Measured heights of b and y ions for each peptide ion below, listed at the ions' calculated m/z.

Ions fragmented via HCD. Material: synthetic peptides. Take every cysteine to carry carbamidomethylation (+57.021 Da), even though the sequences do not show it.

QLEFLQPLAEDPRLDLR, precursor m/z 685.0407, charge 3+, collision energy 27
175.12=2%[y(1)+] 242.15=18%[b(2)+] 288.20=73%[y(2)+] 371.19=11%[b(3)+] 385.24=85%[y(6)++] 507.27=2%[y(8)++] 542.79=4%[y(9)++] 599.33=3%[y(10)++]
631.34=3%[b(5)+] 647.86=100%[y(11)++] 711.89=32%[y(12)++] 759.40=3%[b(6)+] 768.43=27%[y(13)++] 769.47=22%[y(6)+] 906.49=36%[y(15)++] 963.03=3%[y(16)++]

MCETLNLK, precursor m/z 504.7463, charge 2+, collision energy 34
147.11=24%[y(1)+] 260.20=26%[y(2)+] 292.08=38%[b(2)+] 374.24=46%[y(3)+] 421.12=5%[b(3)+] 439.23=22%[y(7)++] 487.32=28%[y(4)+] 522.17=2%[b(4)+]
588.37=66%[y(5)+] 717.41=96%[y(6)+] 877.44=100%[y(7)+]

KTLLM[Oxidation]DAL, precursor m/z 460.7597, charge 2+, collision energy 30
132.10=53%[y(1)+] 203.14=10%[y(2)+] 230.15=6%[b(2)+] 302.18=27%[b(5)++] 318.17=2%[y(3)+] 343.23=10%[b(3)+] 359.69=32%[b(6)++] 395.21=3%[b(7)++]
456.32=30%[b(4)+] 465.20=5%[y(4)+] 578.29=2%[y(5)+] 603.35=12%[b(5)+] 718.38=100%[b(6)+] 789.42=41%[b(7)+]

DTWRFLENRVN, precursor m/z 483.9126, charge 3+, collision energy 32
133.06=9%[y(1)+] 217.08=13%[b(2)+] 232.13=2%[y(2)+] 280.13=2%[b(4)++] 388.23=4%[y(3)+] 502.27=32%[y(4)+] 524.29=19%[y(8)++] 559.26=14%[b(4)+]
609.80=12%[b(9)++] 617.33=100%[y(9)++] 631.32=36%[y(5)+] 659.34=4%[b(10)++] 667.85=6%[y(10)++] 706.33=12%[b(5)+] 744.40=4%[y(6)+] 819.41=3%[b(6)+]
891.47=4%[y(7)+]

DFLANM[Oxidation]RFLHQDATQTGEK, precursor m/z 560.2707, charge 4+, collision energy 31
147.11=15%[y(1)+] 263.10=29%[b(2)+] 276.16=2%[y(2)+] 333.18=5%[y(3)+] 376.19=3%[b(3)+] 434.22=9%[y(4)+] 489.23=3%[y(9)++] 557.76=9%[y(10)++]
559.94=9%[y(14)+++] 562.28=4%[y(5)+] 597.95=9%[y(15)+++] 614.30=3%[y(11)++] 621.63=60%[y(16)+++] 659.33=100%[y(17)+++] 663.33=9%[y(6)+] 708.35=5%[y(18)+++]
734.37=12%[y(7)+] 765.89=2%[y(13)++] 839.40=1%[y(14)++] 849.39=15%[y(8)+] 896.43=5%[y(15)++] 931.94=2%[y(16)++] 977.45=11%[y(9)+] 1114.51=2%[y(10)+]

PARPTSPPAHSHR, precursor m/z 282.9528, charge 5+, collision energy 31
163.10=8%[b(3)++] 169.10=11%[b(2)+] 175.12=64%[y(1)+] 211.63=6%[b(4)++] 262.15=28%[b(5)++] 268.64=67%[y(4)++] 304.16=22%[y(5)++] 305.67=51%[b(6)++]
312.18=23%[y(2)+] 325.20=22%[b(3)+] 352.68=20%[y(6)++] 399.21=100%[y(3)+] 401.21=4%[y(7)++] 523.30=32%[b(5)+] 536.27=34%[y(4)+] 607.31=33%[y(5)+]
610.33=7%[b(6)+] 704.36=8%[y(6)+]

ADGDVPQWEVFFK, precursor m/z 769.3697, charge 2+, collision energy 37
147.11=21%[y(1)+] 187.07=73%[b(2)+] 244.09=35%[b(3)+] 294.18=37%[y(2)+] 359.12=100%[b(4)+] 441.25=35%[y(3)+] 458.19=6%[b(5)+] 540.32=31%[y(4)+]
540.78=11%[y(8)++] 669.36=17%[y(5)+] 855.44=32%[y(6)+] 983.50=8%[y(7)+] 1080.55=52%[y(8)+] 1179.62=2%[y(9)+]

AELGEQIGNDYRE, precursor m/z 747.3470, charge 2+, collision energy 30
201.09=51%[b(2)+] 304.16=6%[y(2)+] 314.17=8%[b(3)+] 371.19=10%[b(4)+] 467.22=39%[y(3)+] 497.73=2%[y(8)++] 500.24=10%[b(5)+] 582.25=10%[y(4)+]
628.29=10%[b(6)+] 647.31=9%[y(11)++] 696.29=9%[y(5)+] 741.38=6%[b(7)+] 753.32=100%[y(6)+] 866.40=52%[y(7)+] 994.46=32%[y(8)+] 1123.50=11%[y(9)+]
1180.52=48%[y(10)+] 1293.61=13%[y(11)+]

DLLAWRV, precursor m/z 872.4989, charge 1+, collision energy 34
118.09=1%[y(1)+] 229.12=36%[b(2)+] 274.19=9%[y(2)+] 342.20=57%[b(3)+] 413.24=41%[b(4)+] 460.27=7%[y(3)+] 531.30=4%[y(4)+] 599.32=7%[b(5)+]
644.39=6%[y(5)+] 755.42=21%[b(6)+] 757.47=100%[y(6)+]

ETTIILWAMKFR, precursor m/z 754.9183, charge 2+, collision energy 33
175.12=7%[y(1)+] 231.10=5%[b(2)+] 322.19=7%[y(2)+] 332.15=20%[b(3)+] 419.72=4%[y(6)++] 445.23=16%[b(4)+] 450.28=7%[y(3)+] 476.27=6%[y(7)++]
532.81=8%[y(8)++] 558.31=11%[b(5)+] 581.32=13%[y(4)+] 589.35=5%[y(9)++] 639.87=7%[y(10)++] 652.36=39%[y(5)+] 690.40=3%[y(11)++] 838.44=81%[y(6)+]
857.48=2%[b(7)+] 951.52=100%[y(7)+] 1064.61=71%[y(8)+] 1177.69=12%[y(9)+] 1278.74=9%[y(10)+]

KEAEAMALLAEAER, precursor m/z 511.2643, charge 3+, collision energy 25
175.12=4%[y(1)+] 288.14=7%[y(5)++] 304.16=4%[y(2)+] 330.65=2%[b(6)++] 344.68=16%[y(6)++] 366.17=15%[b(7)++] 375.20=19%[y(3)+] 401.23=5%[y(7)++]
422.72=18%[b(8)++] 458.22=2%[b(4)+] 479.26=17%[b(9)++] 504.24=43%[y(4)+] 514.78=5%[b(10)++] 529.26=7%[b(5)+] 575.28=100%[y(5)+] 579.30=2%[b(11)++]
660.30=12%[b(6)+] 688.36=41%[y(6)+] 731.34=47%[b(7)+] 801.45=6%[y(7)+] 844.42=55%[b(8)+] 872.48=3%[y(8)+] 957.51=8%[b(9)+] 1028.54=1%[b(10)+]

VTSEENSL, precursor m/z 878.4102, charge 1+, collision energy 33
201.12=100%[b(2)+] 219.13=32%[y(2)+] 288.16=12%[b(3)+] 333.18=15%[y(3)+] 417.20=38%[b(4)+] 462.22=15%[y(4)+] 546.24=34%[b(5)+] 660.28=14%[b(6)+]

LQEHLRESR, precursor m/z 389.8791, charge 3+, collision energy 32
175.12=51%[y(1)+] 242.15=5%[b(2)+] 262.15=46%[y(2)+] 274.15=5%[y(4)++] 330.69=14%[y(5)++] 389.22=9%[b(6)++] 399.22=44%[y(6)++] 463.74=73%[y(7)++]
527.77=100%[y(8)++]